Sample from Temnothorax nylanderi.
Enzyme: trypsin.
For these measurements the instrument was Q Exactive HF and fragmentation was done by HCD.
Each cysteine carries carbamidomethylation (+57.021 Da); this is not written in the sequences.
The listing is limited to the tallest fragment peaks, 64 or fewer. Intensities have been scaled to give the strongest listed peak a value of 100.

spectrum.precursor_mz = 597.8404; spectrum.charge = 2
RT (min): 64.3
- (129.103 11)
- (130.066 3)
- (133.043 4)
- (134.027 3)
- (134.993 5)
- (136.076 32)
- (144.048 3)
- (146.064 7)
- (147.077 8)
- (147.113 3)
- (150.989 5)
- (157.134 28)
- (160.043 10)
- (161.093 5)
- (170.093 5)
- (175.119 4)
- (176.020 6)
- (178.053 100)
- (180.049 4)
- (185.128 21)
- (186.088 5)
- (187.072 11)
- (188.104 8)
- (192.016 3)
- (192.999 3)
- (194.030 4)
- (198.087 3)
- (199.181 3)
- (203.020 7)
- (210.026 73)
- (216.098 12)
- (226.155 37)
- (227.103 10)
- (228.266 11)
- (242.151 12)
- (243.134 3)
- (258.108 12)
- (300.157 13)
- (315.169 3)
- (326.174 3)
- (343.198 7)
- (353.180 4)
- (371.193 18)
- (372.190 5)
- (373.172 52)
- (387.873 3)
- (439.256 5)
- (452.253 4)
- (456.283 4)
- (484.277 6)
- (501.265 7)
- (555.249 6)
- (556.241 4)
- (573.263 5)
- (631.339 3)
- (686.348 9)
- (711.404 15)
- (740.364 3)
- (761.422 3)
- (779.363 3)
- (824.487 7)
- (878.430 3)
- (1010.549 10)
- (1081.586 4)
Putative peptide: LAGELLPKPEQ [0.99]
Modifications: none
Molecular formula: C54H91N13O17
Monoisotopic mass: 1193.6656 Da
Precursor error: +0.6 ppm
Intensity explained: 34%
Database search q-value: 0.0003
Measured neutral mass: 1193.666 Da
Stretches of unproven order: L6-P7, P9-E10
Assignments:
y(1)	147.077
y(3)	373.172
y(4)	501.265
y(6)	711.404
y(7)	824.487
y(9)	1010.549
y(10)	1081.586
b(2)	185.128
b(3)	242.151
b(4)	371.193
b(5)	484.277
y(2)-H2O	258.108
b(4)-H2O	353.180
a(2)	157.134
a(4)	343.198
a(5)	456.283
internal GEL	300.157
internal PKPE	452.253